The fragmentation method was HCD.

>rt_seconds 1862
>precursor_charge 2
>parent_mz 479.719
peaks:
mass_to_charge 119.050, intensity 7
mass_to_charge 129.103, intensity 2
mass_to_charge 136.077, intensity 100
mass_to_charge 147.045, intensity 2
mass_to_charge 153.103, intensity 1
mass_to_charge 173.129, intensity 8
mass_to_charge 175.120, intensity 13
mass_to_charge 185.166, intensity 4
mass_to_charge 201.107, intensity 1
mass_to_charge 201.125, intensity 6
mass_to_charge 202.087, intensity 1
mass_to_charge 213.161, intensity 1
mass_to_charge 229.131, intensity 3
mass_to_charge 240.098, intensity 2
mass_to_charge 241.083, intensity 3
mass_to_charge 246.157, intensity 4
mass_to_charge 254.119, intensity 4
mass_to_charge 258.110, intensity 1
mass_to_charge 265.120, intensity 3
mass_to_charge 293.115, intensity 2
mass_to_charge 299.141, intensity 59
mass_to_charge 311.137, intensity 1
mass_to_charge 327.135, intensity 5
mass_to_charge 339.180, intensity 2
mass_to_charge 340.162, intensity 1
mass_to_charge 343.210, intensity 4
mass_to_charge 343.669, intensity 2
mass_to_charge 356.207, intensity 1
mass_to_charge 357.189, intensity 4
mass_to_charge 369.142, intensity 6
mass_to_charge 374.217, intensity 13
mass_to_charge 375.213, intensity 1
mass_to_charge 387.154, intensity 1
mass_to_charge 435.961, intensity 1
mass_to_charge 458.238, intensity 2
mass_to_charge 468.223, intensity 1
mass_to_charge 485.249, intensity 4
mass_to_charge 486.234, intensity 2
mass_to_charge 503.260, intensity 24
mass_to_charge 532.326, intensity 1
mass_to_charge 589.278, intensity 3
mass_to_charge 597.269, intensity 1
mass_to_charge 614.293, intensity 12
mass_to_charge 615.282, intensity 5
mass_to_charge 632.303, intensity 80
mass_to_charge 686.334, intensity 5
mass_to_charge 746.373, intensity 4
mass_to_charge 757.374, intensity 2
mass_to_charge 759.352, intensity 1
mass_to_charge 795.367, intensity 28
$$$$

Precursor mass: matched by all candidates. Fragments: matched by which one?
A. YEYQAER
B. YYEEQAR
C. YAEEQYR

YYEEQAR, option B.

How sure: confident, 99%
Fragment assignments:
- 175.120: y1 +R
- 246.157: y2 +A
- 374.217: y3 +Q
- 503.260: y4 +E
- 632.303: y5 +E
- 795.367: y6 +Y
- 327.135: b2 +YY
- 229.131: y2-NH3
- 356.207: y3-H2O
- 357.189: y3-NH3
- 485.249: y4-H2O
- 486.234: y4-NH3
- 614.293: y5-H2O
- 615.282: y5-NH3
- 299.141: a2
- 240.098: int. EQ-H2O
- 258.110: int. EQ
- 265.120: int. YE-CO
- 293.115: int. YE
- 369.142: int. EEQ-H2O
- 387.154: int. EEQ
- 136.077: Y immonium